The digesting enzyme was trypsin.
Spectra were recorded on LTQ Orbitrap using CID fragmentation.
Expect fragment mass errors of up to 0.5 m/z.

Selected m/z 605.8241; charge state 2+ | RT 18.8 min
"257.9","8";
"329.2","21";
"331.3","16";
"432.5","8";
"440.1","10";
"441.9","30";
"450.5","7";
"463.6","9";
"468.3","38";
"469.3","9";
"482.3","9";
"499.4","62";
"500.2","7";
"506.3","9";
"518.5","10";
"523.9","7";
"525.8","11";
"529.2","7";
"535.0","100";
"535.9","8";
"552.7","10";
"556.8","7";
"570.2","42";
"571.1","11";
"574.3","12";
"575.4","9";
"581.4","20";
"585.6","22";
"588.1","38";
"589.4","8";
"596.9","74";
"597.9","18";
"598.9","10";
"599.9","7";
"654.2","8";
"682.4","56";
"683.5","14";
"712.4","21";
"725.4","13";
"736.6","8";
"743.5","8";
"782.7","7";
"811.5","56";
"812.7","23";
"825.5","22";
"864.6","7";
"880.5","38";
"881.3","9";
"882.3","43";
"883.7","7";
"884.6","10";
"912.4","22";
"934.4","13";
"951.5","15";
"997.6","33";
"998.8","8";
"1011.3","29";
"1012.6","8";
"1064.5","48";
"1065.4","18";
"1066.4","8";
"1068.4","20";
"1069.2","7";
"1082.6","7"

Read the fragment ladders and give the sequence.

For the precursor at m/z 605.8241 in charge state 2+, the neutral mass is 1209.634 Da.

For the y series, read from the C-terminus and start from water plus a proton (19.018):
y ion 331.3: +312.3 = maybe R + R
y ion 468.3: +137.0 = H
y ion 581.4: +113.1 = L/I
y ion 682.4: +101.0 = T
y ion 811.5: +129.1 = E
y ion 882.3: +70.8 = A
y ion 997.6: +115.3 = D
y ion 1068.4: +70.8 = A
Subtracting the last y ion from MH+: 142.2 = maybe A + A

Start at 1.007 (a proton) and follow the b series from the N-terminus:
b ion 329.2: +328.2 = a gap (residues unknown)
b ion 529.2: +200.0 = a gap that may be A + E, or L/I + S, or T + V (this step gives no order)
b ion 743.5: +214.3 = a gap that may be D + V, or L/I + T (this step gives no order)
b ion 880.5: +137.0 = H
b ion 951.5: +71.0 = A
b ion 1064.5: +113.0 = L/I
Final b -> MH+ less water: 128.1 = K/Q

Putting the steps together: [142.2]ADAETLHAL(K/Q). This is not a full sequence. I and L are not distinguished.

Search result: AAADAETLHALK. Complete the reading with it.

- AA: calculated 142.074, observed 142.2
The peptide's calculated mass is 1209.635 Da.

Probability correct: 99%
Peak annotations:
b4	329.2
y3	331.3
y8(2+)	441.9
y4	468.3
y4 M+1	469.3
y9(2+)	499.4
b6	529.2
y10(2+)	535.0
y11(2+)	570.2
y5	581.4
precursor-H2O(2+)	596.9
y6	682.4
y6 M+1	683.5
b8-H2O	725.4
b8	743.5
y7	811.5
y7 M+1	812.7
y8-H2O	864.6
b9	880.5
b9 M+1	881.3
y8	882.3
b10	951.5
y9	997.6
b11	1064.5
b11 M+1	1065.4
y10	1068.4